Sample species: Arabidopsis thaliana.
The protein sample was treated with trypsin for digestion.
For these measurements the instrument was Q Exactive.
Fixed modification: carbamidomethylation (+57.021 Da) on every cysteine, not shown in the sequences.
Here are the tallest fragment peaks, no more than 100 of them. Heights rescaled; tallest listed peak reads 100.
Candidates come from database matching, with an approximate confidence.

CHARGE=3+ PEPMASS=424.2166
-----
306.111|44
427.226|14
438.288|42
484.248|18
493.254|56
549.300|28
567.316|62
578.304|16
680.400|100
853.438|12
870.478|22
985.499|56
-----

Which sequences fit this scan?
DGIDW[Trp->Kynurenin]LEYKK [strong, 90%]

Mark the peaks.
{"306.111": "internal-DW[Trp->Kynurenin]", "427.226": "y6-NH3++", "484.248": "y7-H2O++", "493.254": "y7++", "549.300": "y4-H2O", "567.316": "y4", "578.304": "y9++", "680.400": "y5", "853.438": "y6-NH3", "870.478": "y6", "985.499": "y7"}